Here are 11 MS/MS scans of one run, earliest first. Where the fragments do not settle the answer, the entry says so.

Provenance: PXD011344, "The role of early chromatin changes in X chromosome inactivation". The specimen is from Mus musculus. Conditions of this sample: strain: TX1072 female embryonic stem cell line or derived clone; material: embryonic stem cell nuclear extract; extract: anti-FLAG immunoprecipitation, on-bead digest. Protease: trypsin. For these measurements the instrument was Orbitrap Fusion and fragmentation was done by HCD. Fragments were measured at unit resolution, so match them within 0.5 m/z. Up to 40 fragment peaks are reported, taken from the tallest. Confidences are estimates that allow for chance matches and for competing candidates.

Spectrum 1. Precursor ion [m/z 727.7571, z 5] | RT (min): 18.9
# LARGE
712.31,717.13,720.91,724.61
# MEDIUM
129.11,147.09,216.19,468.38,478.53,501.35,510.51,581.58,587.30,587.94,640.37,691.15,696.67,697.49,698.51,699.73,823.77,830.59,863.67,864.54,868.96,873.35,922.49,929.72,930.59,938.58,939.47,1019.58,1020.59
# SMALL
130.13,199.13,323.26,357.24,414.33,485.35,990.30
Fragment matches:
ion	m/z
y1+ +K	147.09
y3+ +PL	357.24
y4+ +Q	485.35
y6+ +PD	697.49
y8+ +PK	922.49
y9+ +P	1019.58
y9++	510.51
y13++	717.13
y16+++ +CHS	587.30
b17++	990.30
y1-H2O+	129.11
y4-NH3+	468.38
b2-H2O+	199.13
y9+ isotope	1020.59
Plausible peptides: {"ESEKSLENETLNKEEDCHSPTSKPPKPDQPLK": "very likely"}

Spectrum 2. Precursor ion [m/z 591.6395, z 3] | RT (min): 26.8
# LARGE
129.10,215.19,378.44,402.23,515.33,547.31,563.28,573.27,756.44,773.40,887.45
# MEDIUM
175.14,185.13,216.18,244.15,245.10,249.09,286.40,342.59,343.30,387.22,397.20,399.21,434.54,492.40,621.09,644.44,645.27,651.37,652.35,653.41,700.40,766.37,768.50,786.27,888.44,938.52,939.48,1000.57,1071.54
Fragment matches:
ion	m/z
y1+ +R	175.14
y3+ +IN	402.23
y4+ +I	515.33
y5+ +E	644.44
y7+ +NE	887.45
y9+ +AL	1071.54
y6-NH3+	756.44
y11-H2O++	652.35
b2-NH3+	249.09
b7-H2O++	378.44
b7++ or y6++	387.22
y6+ or b7+	773.40
y8+ or b9+	1000.57
y7+ isotope	888.44
Plausible peptides: {"QHADHLALNEEIINR": "near certain"}

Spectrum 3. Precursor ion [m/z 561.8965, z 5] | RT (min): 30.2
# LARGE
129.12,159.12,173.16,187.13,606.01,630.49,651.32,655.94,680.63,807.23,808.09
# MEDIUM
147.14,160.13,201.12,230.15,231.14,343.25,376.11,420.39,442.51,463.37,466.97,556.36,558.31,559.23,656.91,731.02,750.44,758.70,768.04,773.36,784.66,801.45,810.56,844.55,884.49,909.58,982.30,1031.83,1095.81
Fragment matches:
ion	m/z
y1+ +K	147.14
y7+	758.70
b6+	630.49
b8+ +DV	844.55
y1-H2O+	129.12
a2+ or y4++	230.15
Plausible peptides: {"KEGLDSDVADSSILTSGFQPVSIKPSK": "likely", "SLDEEAIKEDNSIHWERPQKPRK": "long shot"}
The fragments do not clearly separate these candidates.

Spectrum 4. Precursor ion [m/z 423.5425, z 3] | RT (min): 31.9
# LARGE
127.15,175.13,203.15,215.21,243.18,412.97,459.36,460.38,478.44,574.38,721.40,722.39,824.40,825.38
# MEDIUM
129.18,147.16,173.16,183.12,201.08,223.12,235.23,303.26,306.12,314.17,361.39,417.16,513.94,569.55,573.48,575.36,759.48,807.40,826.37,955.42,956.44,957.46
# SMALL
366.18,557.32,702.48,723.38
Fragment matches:
ion	m/z
y1+ +R	175.13
y2+ +K	303.26
y4+ +GV	459.36
y5+ +D	574.38
y6+ +F	721.40
y6++	361.39
y7+ +C	824.40
y7++	412.97
y8+ +M	955.42
y8++	478.44
y9++ +A	513.94
b2+ +LE	243.18
b3+ +A	314.17
b4++ +M	223.12
y5-NH3+	557.32
y7-NH3+	807.40
a2+	215.21
a4+	417.16
y4+ isotope	460.38
y5+ isotope	575.36
y6+ isotope	722.39
y7+ isotope	825.38
y8+ isotope	956.44
Plausible peptides: {"LEAMCFDGVKR": "near certain"}

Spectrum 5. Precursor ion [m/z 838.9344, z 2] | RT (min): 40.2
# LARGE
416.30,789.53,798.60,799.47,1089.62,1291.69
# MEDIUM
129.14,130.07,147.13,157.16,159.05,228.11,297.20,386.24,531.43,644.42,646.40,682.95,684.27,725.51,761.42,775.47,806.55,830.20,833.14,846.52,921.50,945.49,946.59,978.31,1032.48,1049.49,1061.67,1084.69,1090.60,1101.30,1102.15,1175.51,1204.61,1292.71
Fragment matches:
ion	m/z
y1+ +K	147.13
y3+ +LR	416.30
y4+ +D	531.43
y5+ +L	644.42
y7+ +CV	846.52
y8+ +V	945.49
y9+ +S	1032.48
y10+ +G	1089.62
y11+ +D	1204.61
y12+ +S	1291.69
y12++	646.40
y16++	789.53
b2+ +VG	157.16
b3+ +A	228.11
b5+ +SA	386.24
b4-H2O+	297.20
a2+ or y1-H2O+	129.14
y6-H2O+ or y14++	725.51
precursor-H2O++	830.20
y10+ isotope	1090.60
y12+ isotope	1292.71
Plausible peptides: {"VGASASDGSVCVLDLRK": "near certain"}

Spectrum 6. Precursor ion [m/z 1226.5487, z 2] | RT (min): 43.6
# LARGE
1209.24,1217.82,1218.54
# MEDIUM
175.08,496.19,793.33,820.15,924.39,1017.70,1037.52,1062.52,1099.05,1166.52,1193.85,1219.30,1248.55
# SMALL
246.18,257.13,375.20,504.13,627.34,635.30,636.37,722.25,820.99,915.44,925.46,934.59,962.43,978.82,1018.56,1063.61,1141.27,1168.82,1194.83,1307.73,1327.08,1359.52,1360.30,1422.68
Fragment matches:
ion	m/z
y1+ +R	175.08
y2+ +A	246.18
y3+ +E	375.20
y4+ +E	504.13
y5+ +M	635.30
y6+ +S	722.25
y7+ +A	793.33
y8+ +M	924.39
y9+ +L	1037.52
y10+ +E	1166.52
y12+ +KQ	1422.68
b2+ +QQ	257.13
b4-NH3+	496.19
b5-NH3+	627.34
precursor-H2O++	1217.82
y8+ isotope	925.46
Plausible peptides: {"QQQQMEQEKQELMASMEEAR": "near certain"}

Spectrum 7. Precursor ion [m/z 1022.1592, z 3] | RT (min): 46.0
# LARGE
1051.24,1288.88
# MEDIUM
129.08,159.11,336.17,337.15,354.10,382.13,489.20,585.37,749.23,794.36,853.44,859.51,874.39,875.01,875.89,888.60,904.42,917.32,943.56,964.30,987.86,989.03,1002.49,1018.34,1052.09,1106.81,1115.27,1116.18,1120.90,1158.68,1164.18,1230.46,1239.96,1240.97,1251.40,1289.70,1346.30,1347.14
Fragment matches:
ion	m/z
y16++	875.01
y19++ +PGT	1002.49
y20++ +P	1051.24
y21++ +Q	1115.27
y24++ +PYS	1288.88
y24+++	859.51
y25++ +D	1346.30
b2+ +SA	159.11
b5+ +SQD	489.20
b7+ +PY	749.23
b9+ +SQ	964.30
b22-H2O++	1164.18
y22++ or b11+	1158.68
Plausible peptides: {"SASQDPYSQPPGTPRPLIDSYSQTSGTAR": "very likely"}

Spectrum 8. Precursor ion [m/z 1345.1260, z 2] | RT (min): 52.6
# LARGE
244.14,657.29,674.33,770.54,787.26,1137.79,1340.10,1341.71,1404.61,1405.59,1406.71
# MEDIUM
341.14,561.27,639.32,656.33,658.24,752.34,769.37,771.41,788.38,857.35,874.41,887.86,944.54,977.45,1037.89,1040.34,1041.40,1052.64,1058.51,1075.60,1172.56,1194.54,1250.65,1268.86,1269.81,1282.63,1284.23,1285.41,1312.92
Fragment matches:
ion	m/z
y2+ +PK	244.14
y9+	977.45
y13+	1404.61
b5+	561.27
b6+ +L	674.33
b7+ +L	787.26
b8+ +S	874.41
b10+ +SN	1075.60
b11+ +P	1172.56
y3-NH3+	341.14
b6-H2O+	656.33
b6-NH3+	657.29
b7-H2O+	769.37
b8-NH3+	857.35
b9-NH3+	944.54
b10-NH3+	1058.51
y13+ isotope	1405.59
Plausible peptides: {"TSEENLLSSNPIPNTDQDSSTTNPK": "very likely"}

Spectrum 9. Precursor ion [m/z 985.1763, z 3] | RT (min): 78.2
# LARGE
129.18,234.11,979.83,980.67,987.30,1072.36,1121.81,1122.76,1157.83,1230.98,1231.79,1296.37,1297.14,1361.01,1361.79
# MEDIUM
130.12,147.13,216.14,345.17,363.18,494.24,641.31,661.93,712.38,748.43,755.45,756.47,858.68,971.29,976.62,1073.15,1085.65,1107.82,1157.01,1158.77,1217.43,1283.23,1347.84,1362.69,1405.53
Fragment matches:
ion	m/z
y1+ +K	147.13
y2+ +S	234.11
y3+ +E	363.18
y4+ +M	494.24
y5+ +F	641.31
y6+ +A	712.38
y11++	661.93
y14++ +YTE	858.68
y16++ +QE	987.30
y19++ +DLL	1157.83
b7+	755.45
b18++	1072.36
b19++ +V	1121.81
b19+++	748.43
b20++ +A	1157.01
b21++ +F	1230.98
b22++ +M	1296.37
b23++ +E	1361.01
y1-H2O+	129.18
y2-H2O+	216.14
y3-H2O+	345.17
Plausible peptides: {"LLAARDDLLQEYTEQRLNVAFMESK": "near certain"}

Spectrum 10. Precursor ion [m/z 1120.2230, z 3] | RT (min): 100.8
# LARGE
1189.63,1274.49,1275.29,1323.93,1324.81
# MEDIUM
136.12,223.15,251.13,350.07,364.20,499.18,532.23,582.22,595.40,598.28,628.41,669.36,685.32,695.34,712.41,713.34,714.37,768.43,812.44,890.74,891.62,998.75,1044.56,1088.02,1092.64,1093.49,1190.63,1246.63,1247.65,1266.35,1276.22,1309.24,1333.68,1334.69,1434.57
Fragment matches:
ion	m/z
y6+	712.41
y10+	1092.64
y11+ +P	1189.63
y11++	595.40
y12+ +G	1246.63
y13+ +S	1333.68
y17++	890.74
y25++	1274.49
y26++ +V	1323.93
b2+ +SY	251.13
b3+ +I	364.20
b6+ +EGY	713.34
b7+ +V	812.44
b11++	598.28
y5-NH3+	582.22
b5-H2O+	532.23
a2+	223.15
a6+	685.32
b6-H2O+ or y6-NH3+	695.34
imm(Y)	136.12
b6+ isotope	714.37
y10+ isotope	1093.49
y11+ isotope	1190.63
y12+ isotope	1247.65
Plausible peptides: {"SYIEGYVPSQADVAVFEAVSGPPPADLCHALR": "very likely"}

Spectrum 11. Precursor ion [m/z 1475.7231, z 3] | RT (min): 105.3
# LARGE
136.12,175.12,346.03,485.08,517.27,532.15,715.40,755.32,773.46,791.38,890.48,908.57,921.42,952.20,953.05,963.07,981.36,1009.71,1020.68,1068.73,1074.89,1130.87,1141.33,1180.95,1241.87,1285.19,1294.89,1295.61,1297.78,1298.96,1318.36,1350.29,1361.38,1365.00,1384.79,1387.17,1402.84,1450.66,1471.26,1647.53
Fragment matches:
ion	m/z
y1+ +R	175.12
y4+ +VKD	517.27
y6+ +VV	715.40
y12+	1297.78
y17++	952.20
y18++ +D	1009.71
y23++	1294.89
y25++ +TD	1402.84
y35+++	1298.96
b3+ +[+42.0106]-SSE	346.03
b5+ +EG	532.15
b7+ +KL	773.46
y26-H2O++	1450.66
b7-H2O+	755.32
b20-H2O++ or b20-NH3++	1074.89
Plausible peptides: {"[+42.0106]-SSEEGKLFVGGLNFNTDEQALEDHFSSFGPISEVVVVKDR": "very likely"}